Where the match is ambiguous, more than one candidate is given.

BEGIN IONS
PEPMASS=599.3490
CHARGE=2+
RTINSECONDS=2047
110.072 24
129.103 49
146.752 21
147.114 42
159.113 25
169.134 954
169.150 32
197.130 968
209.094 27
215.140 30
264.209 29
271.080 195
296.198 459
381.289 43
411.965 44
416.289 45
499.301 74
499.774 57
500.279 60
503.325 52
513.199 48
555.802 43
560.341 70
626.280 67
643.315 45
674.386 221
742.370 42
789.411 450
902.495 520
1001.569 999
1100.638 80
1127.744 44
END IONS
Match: PVVIDNGSGVIK (99%)
Mods: none; Calculated monoisotopic mass: 1196.6765 Da; Precursor mass error: +5.8 ppm; Intensity explained: 84%; Backbone bonds with an ion: 9 of 11; Observed mass: 1196.683 Da; Stretches of unproven order: G9-I11
Labelled peaks: 129.103 y1-H2O; 147.114 y1; 169.134 a2; 197.130 b2; 296.198 b3; 416.289 y4; 503.325 y5; 560.341 y6; 674.386 y7; 789.411 y8; 902.495 y9; 1001.569 y10; 1100.638 y11

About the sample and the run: Organism of origin: Homo sapiens. The experiment used HCD for fragmentation.